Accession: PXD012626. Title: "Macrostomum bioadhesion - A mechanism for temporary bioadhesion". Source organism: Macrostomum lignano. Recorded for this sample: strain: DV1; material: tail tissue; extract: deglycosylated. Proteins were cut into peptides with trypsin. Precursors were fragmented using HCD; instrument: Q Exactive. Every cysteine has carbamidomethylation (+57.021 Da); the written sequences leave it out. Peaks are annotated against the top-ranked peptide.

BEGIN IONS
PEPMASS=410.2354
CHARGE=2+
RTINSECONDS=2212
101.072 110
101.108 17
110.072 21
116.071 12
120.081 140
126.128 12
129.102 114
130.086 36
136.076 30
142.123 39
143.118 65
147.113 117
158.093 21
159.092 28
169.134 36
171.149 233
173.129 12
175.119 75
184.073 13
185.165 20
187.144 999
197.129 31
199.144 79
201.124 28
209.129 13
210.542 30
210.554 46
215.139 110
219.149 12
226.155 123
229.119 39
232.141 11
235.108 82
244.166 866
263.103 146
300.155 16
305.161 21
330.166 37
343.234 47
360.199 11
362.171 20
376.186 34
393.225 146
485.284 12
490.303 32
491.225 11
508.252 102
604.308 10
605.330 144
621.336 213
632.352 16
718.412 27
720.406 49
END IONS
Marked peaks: {"y(1) +K": 147.113, "y(2) +P": 244.166, "y(3) +V": 343.234, "y(4) +F": 490.303, "y(5) +D": 605.330, "y(6) +L": 718.412, "b(2) +TL": 215.139, "b(3) +D": 330.166, "y(1)-H2O": 129.102, "y(1)-NH3": 130.086, "y(2)-H2O": 226.155, "b(2)-H2O": 197.129, "a(2)": 187.144, "internal LD-CO": 201.124, "internal LD": 229.119, "internal DF-CO": 235.108, "internal DF": 263.103, "internal DFV": 362.171, "internal LDF": 376.186, "imm(K)": 101.108, "imm(F)": 120.081}
Peptide matches:
- TLDFVPK	99%
PTMs: none
Formula: C39H62N8O11
Backbone bonds with an ion: 6 of 6
Neutral mass: 818.456 Da